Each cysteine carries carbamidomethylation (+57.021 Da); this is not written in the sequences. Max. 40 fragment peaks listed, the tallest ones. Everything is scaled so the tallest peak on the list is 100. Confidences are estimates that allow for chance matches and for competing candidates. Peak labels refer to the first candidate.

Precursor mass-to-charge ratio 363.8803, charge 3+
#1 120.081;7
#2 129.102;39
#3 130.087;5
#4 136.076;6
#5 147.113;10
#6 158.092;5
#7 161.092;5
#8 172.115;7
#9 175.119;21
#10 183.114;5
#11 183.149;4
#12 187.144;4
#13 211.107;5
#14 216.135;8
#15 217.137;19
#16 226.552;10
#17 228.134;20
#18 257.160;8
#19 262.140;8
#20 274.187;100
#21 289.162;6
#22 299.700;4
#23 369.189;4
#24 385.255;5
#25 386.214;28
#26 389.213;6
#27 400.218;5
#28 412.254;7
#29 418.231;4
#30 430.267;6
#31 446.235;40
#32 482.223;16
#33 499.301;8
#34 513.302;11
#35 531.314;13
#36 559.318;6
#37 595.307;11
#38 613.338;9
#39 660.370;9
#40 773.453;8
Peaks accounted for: 175.119 (y1); 274.187 (y2); 389.213 (y3); 446.235 (y4); 559.318 (y5); 660.370 (y6); 773.453 (y7); 430.267 (b4); 531.314 (b5); 158.092 (y1-NH3); 257.160 (y2-NH3); 412.254 (b4-H2O); 513.302 (b5-H2O); 400.218 (b8-NH3²⁺); 161.092 (a2); 216.135 (internal SK)
First choice: TSKITIGDVR
Est. probability: 0.99
Could also be: none found
Modifications: none
Error: +0.1 ppm
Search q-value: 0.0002
Protein: L-glutamate gamma-semialdehyde dehydrogenase (Ferpe_1995, H9UEV0)
Protein positions: 352-361
Measured neutral mass: 1088.619 Da
Residues whose order the peaks leave open: T1-K3

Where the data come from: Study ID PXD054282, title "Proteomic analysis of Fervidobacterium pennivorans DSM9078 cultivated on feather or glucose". The sample was obtained from Fervidobacterium pennivorans DSM 9078. The sample: strain: DSM 9078; genome: CP003260. Digestion protease: trypsin. MS used: Orbitrap Exploris 480.